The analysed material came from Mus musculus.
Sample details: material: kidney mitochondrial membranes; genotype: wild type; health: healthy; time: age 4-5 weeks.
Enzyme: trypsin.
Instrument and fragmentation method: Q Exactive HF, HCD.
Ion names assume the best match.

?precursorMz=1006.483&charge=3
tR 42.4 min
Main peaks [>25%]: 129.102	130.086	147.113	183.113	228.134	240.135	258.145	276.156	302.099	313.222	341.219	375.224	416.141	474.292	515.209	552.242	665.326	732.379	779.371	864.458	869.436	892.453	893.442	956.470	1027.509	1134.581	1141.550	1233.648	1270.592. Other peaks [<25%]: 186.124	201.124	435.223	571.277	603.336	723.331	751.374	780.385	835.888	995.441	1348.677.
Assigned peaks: [(147.113, "y1+ +K"), (276.156, "y2+ +E"), (375.224, "y3+ +V"), (474.292, "y4+ +V"), (603.336, "y5+ +E"), (732.379, "y6+ +E"), (869.436, "y7+ +H"), (435.223, "y7++"), (956.470, "y8+ +S"), (1027.509, "y9+ +A"), (1141.550, "y10+ +N"), (571.277, "y10++"), (1270.592, "y11+ +E"), (228.134, "b3+ +AGV"), (341.219, "b4+ +L"), (779.371, "b8+"), (892.453, "b9+ +L"), (1134.581, "b11+ +IE"), (1233.648, "b12+ +V"), (1348.677, "b13+ +N[+0.9840]"), (129.102, "y1-H2O+"), (130.086, "y1-NH3+"), (258.145, "y2-H2O+"), (313.222, "a4+"), (751.374, "a8+"), (864.458, "a9+"), (302.099, "internal-ADD"), (416.141, "internal-N[+0.9840]GEN")]
Candidate sequences:
- AGVLADDHLIEVN[+0.9840]GENVENASHEEVVEK: 0.85
- AGVLADDHLIEVNGEN[+0.9840]VENASHEEVVEK: 0.10
Localization is not certain.
Molecular formula: C127H201N35O50 | Calculated mass: 3016.4262 Da | Cleavages seen: 18 of 27 | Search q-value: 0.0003 | Observed mass: 3016.427 Da